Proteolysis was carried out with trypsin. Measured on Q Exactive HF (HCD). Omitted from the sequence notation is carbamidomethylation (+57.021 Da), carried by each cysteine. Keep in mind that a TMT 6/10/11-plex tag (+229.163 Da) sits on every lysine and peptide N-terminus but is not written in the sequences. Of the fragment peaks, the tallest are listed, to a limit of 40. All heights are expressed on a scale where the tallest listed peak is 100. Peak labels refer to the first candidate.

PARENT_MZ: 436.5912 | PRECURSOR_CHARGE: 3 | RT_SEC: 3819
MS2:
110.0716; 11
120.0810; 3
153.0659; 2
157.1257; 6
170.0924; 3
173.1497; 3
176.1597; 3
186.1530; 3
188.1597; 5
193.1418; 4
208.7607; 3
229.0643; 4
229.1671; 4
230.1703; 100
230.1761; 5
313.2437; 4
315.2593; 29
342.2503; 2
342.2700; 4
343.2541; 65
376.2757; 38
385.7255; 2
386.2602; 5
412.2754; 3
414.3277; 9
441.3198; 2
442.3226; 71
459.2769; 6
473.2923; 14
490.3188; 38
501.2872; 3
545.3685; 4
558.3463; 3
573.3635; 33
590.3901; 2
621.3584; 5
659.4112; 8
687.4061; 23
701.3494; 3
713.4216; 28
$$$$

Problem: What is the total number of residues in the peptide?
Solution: The peptide has 7 residues.

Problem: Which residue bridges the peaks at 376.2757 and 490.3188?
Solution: The distance between the peaks is 114.0431, which fits the residue mass of asparagine (N), 114.0429.

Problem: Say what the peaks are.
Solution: whole tag at 230.1703, a1 at 315.2593, b1 at 343.2541, y1 at 376.2757, a2 at 414.3277, b2 at 442.3226, y2-NH3 at 473.2923, y2 at 490.3188, a3 at 545.3685, b3 at 573.3635, y3 at 621.3584, a4 at 659.4112, b4 at 687.4061

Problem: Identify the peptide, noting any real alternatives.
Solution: IVMNMNK
Chance of being right: 0.99
Other contenders: none found

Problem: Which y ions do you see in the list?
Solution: y1, y2 and y3.

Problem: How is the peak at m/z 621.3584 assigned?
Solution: Ion y3 is the peak at m/z 621.3584: the last 3 residues (MNK), charge 1+.